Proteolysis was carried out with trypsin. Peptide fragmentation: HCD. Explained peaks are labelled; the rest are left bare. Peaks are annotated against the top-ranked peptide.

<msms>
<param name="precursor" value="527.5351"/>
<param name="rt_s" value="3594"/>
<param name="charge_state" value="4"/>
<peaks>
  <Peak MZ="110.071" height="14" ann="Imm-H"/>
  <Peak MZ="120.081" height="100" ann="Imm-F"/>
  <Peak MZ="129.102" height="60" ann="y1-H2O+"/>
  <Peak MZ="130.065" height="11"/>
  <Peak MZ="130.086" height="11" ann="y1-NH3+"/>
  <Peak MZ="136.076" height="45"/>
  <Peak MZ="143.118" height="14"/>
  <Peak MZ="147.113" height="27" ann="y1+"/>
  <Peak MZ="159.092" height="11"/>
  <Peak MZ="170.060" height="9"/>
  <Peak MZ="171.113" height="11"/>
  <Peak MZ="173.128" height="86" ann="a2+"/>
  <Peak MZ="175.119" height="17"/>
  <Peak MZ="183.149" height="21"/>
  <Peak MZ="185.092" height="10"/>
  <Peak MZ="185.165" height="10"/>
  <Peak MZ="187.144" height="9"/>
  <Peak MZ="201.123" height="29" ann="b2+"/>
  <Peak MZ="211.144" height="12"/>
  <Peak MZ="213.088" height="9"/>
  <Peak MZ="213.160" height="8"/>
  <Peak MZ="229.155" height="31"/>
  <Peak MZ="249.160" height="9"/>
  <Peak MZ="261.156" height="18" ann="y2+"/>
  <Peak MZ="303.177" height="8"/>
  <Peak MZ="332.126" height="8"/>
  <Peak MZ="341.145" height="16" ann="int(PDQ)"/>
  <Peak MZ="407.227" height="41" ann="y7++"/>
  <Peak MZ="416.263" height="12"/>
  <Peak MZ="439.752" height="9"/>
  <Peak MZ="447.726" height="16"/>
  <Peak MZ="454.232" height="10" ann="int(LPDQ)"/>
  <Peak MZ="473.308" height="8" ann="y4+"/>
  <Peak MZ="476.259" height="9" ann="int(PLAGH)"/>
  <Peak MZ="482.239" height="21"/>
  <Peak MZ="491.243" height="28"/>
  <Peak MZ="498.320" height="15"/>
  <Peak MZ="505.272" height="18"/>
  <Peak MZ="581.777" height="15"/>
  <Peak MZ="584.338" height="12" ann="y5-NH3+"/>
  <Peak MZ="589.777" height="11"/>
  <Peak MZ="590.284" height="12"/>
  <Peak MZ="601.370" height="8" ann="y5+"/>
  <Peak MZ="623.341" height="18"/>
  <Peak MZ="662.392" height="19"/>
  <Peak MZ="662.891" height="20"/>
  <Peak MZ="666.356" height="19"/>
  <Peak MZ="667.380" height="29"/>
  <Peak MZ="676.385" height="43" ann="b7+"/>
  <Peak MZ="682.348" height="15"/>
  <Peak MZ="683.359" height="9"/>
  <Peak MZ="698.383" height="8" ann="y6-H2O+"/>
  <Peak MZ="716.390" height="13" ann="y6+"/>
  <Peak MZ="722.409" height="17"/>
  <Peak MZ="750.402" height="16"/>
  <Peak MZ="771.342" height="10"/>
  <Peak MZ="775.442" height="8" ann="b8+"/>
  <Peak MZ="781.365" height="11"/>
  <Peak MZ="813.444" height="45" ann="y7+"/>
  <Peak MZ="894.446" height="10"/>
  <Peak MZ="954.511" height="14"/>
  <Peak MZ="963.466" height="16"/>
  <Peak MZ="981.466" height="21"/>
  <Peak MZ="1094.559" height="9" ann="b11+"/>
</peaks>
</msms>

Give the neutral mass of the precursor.
The neutral mass is 2106.111 Da, from (m/z − 1.00728) × 4.

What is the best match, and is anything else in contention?
TVPLAGHVGFDSLPDQLVNK (99%)